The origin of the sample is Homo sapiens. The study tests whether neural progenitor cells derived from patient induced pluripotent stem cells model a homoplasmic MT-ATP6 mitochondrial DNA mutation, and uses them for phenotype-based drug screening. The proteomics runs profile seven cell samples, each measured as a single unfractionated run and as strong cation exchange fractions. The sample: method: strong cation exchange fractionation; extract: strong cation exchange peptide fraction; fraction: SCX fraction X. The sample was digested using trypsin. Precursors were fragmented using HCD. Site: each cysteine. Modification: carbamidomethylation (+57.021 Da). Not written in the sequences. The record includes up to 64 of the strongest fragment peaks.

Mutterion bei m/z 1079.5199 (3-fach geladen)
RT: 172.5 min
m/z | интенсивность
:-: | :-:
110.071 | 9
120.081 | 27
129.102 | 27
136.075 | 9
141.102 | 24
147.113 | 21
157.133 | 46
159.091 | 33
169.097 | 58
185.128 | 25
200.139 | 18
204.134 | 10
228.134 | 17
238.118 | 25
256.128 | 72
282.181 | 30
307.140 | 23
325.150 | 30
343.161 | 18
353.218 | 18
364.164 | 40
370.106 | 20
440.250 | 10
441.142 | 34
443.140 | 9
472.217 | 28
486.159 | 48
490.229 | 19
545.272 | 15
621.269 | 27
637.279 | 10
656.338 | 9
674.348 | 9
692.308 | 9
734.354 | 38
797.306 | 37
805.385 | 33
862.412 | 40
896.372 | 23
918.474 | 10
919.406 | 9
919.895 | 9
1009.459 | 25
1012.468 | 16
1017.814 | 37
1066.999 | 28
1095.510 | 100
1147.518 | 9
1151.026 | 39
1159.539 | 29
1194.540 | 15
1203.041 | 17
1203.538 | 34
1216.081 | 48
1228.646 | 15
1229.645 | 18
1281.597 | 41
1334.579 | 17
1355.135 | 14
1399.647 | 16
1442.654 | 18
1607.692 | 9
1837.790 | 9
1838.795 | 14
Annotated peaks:
m/z 147.113: y1
m/z 204.134: y2
m/z 364.164: y3
m/z 637.279: y5
m/z 797.306: y6
m/z 896.372: y7
m/z 1009.459: y8
m/z 1203.538: y10
m/z 1334.579: y11
m/z 1837.790: y16
m/z 919.406: y16²⁺
m/z 1066.999: y19²⁺
m/z 1095.510: y20²⁺
m/z 1159.539: y21²⁺
m/z 1216.081: y22²⁺
m/z 1281.597: y23²⁺
m/z 1355.135: y24²⁺
m/z 1017.814: y28³⁺
m/z 185.128: b2
m/z 282.181: b3
m/z 353.218: b4
m/z 440.250: b5
m/z 674.348: b7
m/z 805.385: b8
m/z 918.474: b9
m/z 129.102: y1-H2O
m/z 1151.026: y21-NH3²⁺
m/z 656.338: b7-H2O
m/z 157.133: a2
m/z 141.102: internal PA-CO
m/z 169.097: internal PA
m/z 238.118: internal PAS-H2O
m/z 256.128: internal PAS
m/z 343.161: internal PASS
m/z 490.229: internal PASSF
m/z 621.269: internal PASSFM
m/z 110.071: immonium H
m/z 120.081: immonium F
m/z 1838.795: y16 M+1
Candidates, best first:
1. ALPASSFMLQGPVVTESSVMGHLVCCLCGK via the M+1 peak: 90%
Mods: only the fixed ones
Elemental formula: C138H227N37O42S5
Monoisotopic mass: 3234.5368 Da
Cleavages seen: 20 of 29
Protein's organism: Homo sapiens
Precursor neutral mass: 3235.538 Da (M+1 peak)
Order not fixed by the main ion series: A1-L2, P12-V14, T15-V19, G21-H22, C26-L27